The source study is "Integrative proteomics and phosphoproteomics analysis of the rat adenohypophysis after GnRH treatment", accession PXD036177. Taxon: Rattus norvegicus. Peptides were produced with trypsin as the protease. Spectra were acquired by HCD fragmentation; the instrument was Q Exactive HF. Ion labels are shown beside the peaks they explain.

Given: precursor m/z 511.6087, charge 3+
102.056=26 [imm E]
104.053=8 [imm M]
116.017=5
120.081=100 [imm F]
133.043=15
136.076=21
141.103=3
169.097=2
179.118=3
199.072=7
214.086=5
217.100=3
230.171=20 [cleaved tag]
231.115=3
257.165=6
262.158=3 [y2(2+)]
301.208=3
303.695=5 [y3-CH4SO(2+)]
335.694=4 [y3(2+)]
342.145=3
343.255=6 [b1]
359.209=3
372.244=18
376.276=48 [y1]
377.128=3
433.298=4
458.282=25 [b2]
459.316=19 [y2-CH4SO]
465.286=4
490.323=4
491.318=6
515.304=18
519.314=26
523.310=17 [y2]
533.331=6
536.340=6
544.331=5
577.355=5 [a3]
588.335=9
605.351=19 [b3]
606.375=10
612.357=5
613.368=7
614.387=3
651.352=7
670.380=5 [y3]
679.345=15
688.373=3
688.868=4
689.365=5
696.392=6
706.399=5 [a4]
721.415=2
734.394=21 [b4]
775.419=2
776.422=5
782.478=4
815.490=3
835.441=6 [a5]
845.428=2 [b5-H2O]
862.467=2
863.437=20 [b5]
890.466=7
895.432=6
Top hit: [+229.1629]-LDFEEFM[+15.9949]K[+229.1629] (secure, 99%)
Formula: C65[13C]8H111N11[15N]2O20S
Mass error: +2.9 ppm
Intensity explained: 56%
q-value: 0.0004